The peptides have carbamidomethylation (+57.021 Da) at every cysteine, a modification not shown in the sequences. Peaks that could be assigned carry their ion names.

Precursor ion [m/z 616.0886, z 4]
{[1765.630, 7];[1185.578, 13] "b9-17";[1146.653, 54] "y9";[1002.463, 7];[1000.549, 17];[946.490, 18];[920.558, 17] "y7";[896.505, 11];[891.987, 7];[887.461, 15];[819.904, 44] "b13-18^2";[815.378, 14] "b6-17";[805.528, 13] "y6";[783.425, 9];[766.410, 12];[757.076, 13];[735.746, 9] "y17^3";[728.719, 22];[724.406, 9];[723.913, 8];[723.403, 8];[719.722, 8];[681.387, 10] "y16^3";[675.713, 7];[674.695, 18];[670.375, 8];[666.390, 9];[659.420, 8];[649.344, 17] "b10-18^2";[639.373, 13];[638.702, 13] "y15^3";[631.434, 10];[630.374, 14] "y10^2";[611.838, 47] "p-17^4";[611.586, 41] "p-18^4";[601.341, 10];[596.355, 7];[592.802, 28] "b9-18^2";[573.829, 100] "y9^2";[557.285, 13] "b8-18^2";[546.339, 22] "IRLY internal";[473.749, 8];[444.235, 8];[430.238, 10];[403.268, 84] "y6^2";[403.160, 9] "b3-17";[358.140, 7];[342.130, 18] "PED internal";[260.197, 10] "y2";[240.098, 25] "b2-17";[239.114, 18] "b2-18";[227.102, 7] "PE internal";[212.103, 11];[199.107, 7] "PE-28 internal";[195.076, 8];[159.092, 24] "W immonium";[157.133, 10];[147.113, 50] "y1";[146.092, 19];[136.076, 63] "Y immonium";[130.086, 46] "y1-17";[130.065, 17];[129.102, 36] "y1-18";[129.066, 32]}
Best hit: QQYQQRWLALPEDIRLYIK
Estimated confidence: 0.99
Elemental formula: C114H177N31O30
Precursor mass error: -1.0 ppm
Intensity explained: 69%
Precursor neutral mass: 2460.325 Da
Order not shown by the fragments: Q5-A9, P11-E12, I14-Y17

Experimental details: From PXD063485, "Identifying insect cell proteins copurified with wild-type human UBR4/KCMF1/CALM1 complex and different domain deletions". Source species: Trichoplusia ni. The sample: strain: High Five cells; material: purified recombinant human UBR4/KCMF1/CALM1 complex with copurified insect proteins; extract: HisTrap affinity and size-exclusion purification. For digestion, trypsin was used. Instrument = Orbitrap Exploris 480; fragmentation = HCD.